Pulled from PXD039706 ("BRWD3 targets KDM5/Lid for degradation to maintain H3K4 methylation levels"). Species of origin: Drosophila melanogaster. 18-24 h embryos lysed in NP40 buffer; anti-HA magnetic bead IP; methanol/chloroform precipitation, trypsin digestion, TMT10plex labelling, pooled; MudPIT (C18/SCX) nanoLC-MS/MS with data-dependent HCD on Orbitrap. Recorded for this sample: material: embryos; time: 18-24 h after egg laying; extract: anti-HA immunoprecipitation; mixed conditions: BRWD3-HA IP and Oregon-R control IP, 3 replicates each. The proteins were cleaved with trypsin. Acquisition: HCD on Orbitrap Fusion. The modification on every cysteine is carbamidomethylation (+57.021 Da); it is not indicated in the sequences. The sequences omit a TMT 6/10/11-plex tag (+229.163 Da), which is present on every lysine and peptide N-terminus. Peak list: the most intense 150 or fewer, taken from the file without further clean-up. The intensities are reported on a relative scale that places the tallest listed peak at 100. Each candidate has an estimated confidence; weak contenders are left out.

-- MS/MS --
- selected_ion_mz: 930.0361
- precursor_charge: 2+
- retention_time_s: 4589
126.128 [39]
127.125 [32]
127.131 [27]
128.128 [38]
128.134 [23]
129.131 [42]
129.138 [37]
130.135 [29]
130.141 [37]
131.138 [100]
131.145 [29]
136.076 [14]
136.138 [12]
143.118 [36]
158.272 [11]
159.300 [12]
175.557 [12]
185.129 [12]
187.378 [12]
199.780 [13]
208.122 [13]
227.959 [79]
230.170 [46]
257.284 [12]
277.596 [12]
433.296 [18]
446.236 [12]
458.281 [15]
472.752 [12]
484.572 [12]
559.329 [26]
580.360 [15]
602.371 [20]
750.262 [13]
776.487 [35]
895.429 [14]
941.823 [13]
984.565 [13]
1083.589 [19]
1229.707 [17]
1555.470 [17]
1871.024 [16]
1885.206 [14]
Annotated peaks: 433.296 y2 | 580.360 y3 | 776.487 y5 | 1229.707 y9 | 458.281 b2 | 559.329 b3 | 1083.589 b8 | 230.170 cleaved tag | 126.128 reporter | 127.125 reporter | 127.131 reporter | 128.128 reporter | 128.134 reporter | 129.131 reporter | 129.138 reporter | 130.135 reporter | 130.141 reporter | 131.138 reporter | 131.145 reporter
Putative peptide: LDTAPLQDPVFGK - 0.99
PTMs: only the fixed ones; Chemical formula: C80[13C]8H141N17[15N]2O24; Monoisotopic mass: 1858.0606 Da; Precursor error: -1.6 ppm; Explained intensity: 61%; Backbone bonds with an ion: 6 of 12; From protein: Condensin complex subunit 2 (barr, P91663); Species: Drosophila melanogaster; Measured neutral mass: 1858.058 Da